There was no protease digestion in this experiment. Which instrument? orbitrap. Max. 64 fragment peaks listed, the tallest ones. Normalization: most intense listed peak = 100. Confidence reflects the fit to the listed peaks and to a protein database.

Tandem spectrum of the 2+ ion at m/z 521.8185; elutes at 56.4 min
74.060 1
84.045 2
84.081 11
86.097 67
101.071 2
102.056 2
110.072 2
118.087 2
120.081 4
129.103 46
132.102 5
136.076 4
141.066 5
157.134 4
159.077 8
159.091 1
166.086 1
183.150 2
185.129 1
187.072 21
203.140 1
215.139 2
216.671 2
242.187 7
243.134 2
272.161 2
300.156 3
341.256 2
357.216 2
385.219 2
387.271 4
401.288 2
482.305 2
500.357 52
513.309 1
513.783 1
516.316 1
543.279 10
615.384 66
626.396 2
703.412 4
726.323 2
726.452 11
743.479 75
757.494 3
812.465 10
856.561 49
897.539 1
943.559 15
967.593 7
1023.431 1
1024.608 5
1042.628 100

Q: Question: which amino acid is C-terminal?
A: Valine, symbol V.

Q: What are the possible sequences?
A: GEIKDIRLV
Confidence: very strong, 99%

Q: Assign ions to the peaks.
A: {"y_1": 118.087, "y_3": 387.271, "y_4": 500.357, "y_5": 615.384, "y_6": 743.479, "y_7": 856.561, "b_2": 187.072, "b_3": 300.156, "b_5": 543.279, "b_7": 812.465, "y_6-NH3": 726.452, "y_8-H2O": 967.593, "a_2": 159.077, "a_3": 272.161, "parent-NH3++": 513.309, "parent": 1042.628, "int. EI-CO": 215.139, "int. IK": 242.187, "int. EI": 243.134, "int. IKD": 357.216, "int. DIR": 385.219, "immonium E-H2O": 84.045, "immonium K-NH3": 84.081, "immonium L/I": 86.097, "immonium E": 102.056}

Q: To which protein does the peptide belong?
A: Protein wntless homolog (WLS, Q5T9L3), residues 214 to 222.

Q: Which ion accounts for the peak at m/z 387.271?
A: It is y_3 at m/z 387.271: the last 3 residues (RLV), charge 1+.

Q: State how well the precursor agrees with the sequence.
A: Compared with the calculated m/z (521.8164), the error amounts to +4.0 ppm.

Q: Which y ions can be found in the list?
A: y1, y3, y4, y5, y6 and y7.